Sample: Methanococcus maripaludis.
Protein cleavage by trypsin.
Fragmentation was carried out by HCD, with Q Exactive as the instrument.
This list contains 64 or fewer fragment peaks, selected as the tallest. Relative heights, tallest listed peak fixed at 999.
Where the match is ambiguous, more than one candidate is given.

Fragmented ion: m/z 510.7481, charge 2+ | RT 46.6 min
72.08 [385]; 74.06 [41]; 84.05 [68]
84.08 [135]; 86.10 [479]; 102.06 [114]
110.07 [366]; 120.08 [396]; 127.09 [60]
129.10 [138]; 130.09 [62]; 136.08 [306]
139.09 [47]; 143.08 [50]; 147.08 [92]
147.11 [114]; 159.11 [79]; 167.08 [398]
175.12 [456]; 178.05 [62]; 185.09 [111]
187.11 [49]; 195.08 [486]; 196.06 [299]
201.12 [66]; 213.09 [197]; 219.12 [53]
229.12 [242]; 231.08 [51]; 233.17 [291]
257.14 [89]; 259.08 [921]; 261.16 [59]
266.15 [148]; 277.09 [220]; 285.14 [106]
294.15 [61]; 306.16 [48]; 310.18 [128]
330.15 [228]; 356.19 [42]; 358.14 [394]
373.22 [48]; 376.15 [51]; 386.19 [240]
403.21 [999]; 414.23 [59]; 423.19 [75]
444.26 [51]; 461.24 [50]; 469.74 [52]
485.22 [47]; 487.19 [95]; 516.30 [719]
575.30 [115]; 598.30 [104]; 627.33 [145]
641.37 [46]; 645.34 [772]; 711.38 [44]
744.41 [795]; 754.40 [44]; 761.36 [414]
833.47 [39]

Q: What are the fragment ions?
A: [(403.21, "y3"), (259.08, "b2-H2O"), (744.41, "y6"), (645.34, "y5"), (516.30, "y4"), (86.10, "immonium L/I"), (175.12, "y1"), (358.14, "b3-H2O"), (72.08, "immonium V"), (229.12, "VE internal"), (386.19, "y3-NH3"), (277.09, "b2"), (213.09, "b2-CH4SO"), (627.33, "y5-H2O"), (102.06, "a1"), (487.19, "b4-H2O"), (84.05, "immonium E-H2O"), (201.12, "VE-CO internal"), (376.15, "b3"), (306.16, "y2")]

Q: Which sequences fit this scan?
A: EM[Oxidation]VELPMR
Match confidence: firm

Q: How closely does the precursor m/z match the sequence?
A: m/z (calc) = 510.7463; error = +3.6 ppm.